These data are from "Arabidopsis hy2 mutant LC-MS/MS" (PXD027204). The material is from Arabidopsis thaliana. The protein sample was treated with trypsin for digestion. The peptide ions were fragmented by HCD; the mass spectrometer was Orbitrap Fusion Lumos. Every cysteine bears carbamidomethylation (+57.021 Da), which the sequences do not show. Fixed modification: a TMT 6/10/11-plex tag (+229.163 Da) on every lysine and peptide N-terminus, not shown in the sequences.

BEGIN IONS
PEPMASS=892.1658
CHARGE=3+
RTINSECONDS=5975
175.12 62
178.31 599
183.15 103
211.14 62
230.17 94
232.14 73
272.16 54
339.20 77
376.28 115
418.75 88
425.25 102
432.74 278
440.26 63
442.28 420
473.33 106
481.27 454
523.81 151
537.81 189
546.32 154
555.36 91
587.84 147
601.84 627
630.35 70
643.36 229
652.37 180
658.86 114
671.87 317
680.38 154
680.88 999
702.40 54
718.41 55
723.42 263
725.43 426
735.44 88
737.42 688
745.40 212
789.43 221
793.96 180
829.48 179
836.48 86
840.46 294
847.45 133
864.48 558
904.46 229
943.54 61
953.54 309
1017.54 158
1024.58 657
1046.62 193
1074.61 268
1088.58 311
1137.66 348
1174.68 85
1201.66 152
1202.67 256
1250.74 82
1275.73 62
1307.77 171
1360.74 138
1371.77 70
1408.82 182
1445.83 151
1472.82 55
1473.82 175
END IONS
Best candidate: RSVYEPLQTGLIAIDSM[Oxidation]IPIGR
Probability: 0.99
Other contenders: -
Elemental formula: C116[13C]4H201N30[15N]O35S | Precursor error: +1.1 ppm | Bonds covered: 17 of 21 | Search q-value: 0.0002 | Neutral mass: 2673.476 Da
Annotation:
mz,ion
175.12,y1
183.15,PL-CO internal
211.14,PL internal
230.17,whole tag
232.14,y2
272.16,TGL internal
339.20,PLQ internal
425.25,y4-NH3
432.74,b5 2+
442.28,y4
481.27,b6 2+
537.81,b7 2+
555.36,y5
601.84,b8 2+
643.36,b9-H2O 2+
652.37,b9 2+
671.87,b10-H2O 2+
680.88,b10 2+
702.40,y6
718.41,b4-NH3
725.43,y7-CH4SO
735.44,b4
737.42,b11 2+
789.43,y7
793.96,b12 2+
829.48,b13 2+
836.48,a5
840.46,y8-CH4SO
847.45,b5-NH3
864.48,b5
904.46,y8
943.54,b15 2+
953.54,y9-CH4SO
1017.54,y9
1024.58,y10-CH4SO
1046.62,a7
1074.61,b7
1088.58,y10
1137.66,y11-CH4SO
1174.68,a8
1201.66,y11
1202.67,b8
1250.74,y12-CH4SO
1307.77,y13-CH4SO
1360.74,b10
1371.77,y13
1408.82,y14-CH4SO
1445.83,a11
1472.82,y14
1473.82,b11